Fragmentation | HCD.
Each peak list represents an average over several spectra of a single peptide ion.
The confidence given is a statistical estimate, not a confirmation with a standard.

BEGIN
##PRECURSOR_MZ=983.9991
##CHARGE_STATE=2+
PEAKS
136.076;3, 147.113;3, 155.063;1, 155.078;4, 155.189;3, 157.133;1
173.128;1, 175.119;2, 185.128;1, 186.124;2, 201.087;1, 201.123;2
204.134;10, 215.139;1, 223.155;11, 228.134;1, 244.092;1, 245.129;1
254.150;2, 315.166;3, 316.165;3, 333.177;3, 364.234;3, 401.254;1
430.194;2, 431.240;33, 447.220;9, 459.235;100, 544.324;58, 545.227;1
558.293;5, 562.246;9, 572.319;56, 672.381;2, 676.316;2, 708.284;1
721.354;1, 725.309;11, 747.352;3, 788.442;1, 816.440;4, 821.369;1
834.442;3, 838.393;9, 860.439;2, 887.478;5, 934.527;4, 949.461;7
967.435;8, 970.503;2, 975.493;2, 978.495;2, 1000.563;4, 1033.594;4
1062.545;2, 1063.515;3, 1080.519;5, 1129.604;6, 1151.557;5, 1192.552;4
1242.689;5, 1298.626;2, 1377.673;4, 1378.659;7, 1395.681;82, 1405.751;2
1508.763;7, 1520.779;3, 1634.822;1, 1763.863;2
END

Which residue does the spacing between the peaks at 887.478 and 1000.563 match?
The interval measures 113.085 and matches leucine or isoleucine (L/I), residue mass 113.084.

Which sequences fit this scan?
Q[-17.0265]PLHIPFAIELYDNEGK
Reliability: 0.99
Could also be: none close

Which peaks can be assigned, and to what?
y1	147.11
y2	204.13
y3	333.18
y4	447.22
y5	562.25
y6	725.31
y7	838.39
y8	967.44
y9	1080.52
y10	1151.56
y11	1298.63
y12	1395.68
y13	1508.76
b4	459.24
b5	572.32
b7	816.44
b8	887.48
b9	1000.56
b10	1129.60
b11	1242.69
b12	1405.75
b13	1520.78
b14	1634.82
b15	1763.86
y2-H2O	186.12
y3-H2O	315.17
y4-NH3	430.19
y6-NH3	708.28
y7-NH3	821.37
y12-H2O	1377.67
y12-NH3	1378.66
a4	431.24
a5	544.32
a7	788.44
precursor-NH3^2	975.49
internal-AI-CO	157.13
internal-AI	185.13
internal-NE	244.09
internal-PF	245.13
internal-PFA	316.17
internal-LHI	364.23
internal-PFAIE	558.29
imm Y	136.08

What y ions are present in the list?
y1, y2, y3, y4, y5, y6, y7, y8, y9, y10, y11, y12 and y13.